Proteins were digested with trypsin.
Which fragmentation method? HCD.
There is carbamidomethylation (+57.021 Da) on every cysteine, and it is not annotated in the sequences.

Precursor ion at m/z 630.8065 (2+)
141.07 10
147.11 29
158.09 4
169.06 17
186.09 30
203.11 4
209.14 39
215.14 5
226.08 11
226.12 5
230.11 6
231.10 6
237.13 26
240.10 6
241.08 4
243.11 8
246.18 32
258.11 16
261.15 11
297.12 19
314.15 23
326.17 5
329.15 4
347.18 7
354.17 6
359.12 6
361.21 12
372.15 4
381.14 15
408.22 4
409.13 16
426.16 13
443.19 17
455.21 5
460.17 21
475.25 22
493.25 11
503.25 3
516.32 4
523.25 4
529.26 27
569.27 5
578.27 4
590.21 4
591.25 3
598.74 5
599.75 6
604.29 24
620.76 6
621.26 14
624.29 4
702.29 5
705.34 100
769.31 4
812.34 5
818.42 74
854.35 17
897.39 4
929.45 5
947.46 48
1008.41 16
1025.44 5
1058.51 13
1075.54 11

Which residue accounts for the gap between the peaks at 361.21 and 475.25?
Measured gap 114.04 versus residue mass 114.04: a match to asparagine (N).

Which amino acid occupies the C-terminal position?
It is lysine (K).

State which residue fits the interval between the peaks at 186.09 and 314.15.
The interval measures 128.06 and matches glutamine (Q), residue mass 128.06.

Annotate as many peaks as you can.
- y1 +K, 147.11
- y2 +V, 246.18
- y3 +D, 361.21
- y4 +N, 475.25
- y5 +E, 604.29
- y6 +T, 705.34
- y7 +I, 818.42
- y8 +E, 947.46
- y9 +Q, 1075.54
- b2 +AN, 186.09
- b3 +Q, 314.15
- b4 +E, 443.19
- y8-H2O, 929.45
- y9-NH3, 1058.51
- y9-H2O 2+, 529.26
- b2-NH3, 169.06
- b3-NH3, 297.12
- b4-NH3, 426.16
- a2, 158.09
- internal-IT, 215.14
- internal-QE-CO, 230.11
- internal-TE, 231.10
- internal-QE-H2O, 240.10
- internal-NQ, 243.11
- internal-QE, 258.11
- internal-NDV, 329.15
- internal-END, 359.12
- internal-TEND, 460.17

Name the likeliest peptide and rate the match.
ANQEITENDVK, 99%
Further peaks fit a co-eluting peptide: HVQQMDDFNK, 2+, precursor 631.28. Ions: b2 237.13, y2 261.15, y3 408.22, b4 493.25, y4 523.25, b5 624.29, y6 769.31, b7 854.35, y8 1025.44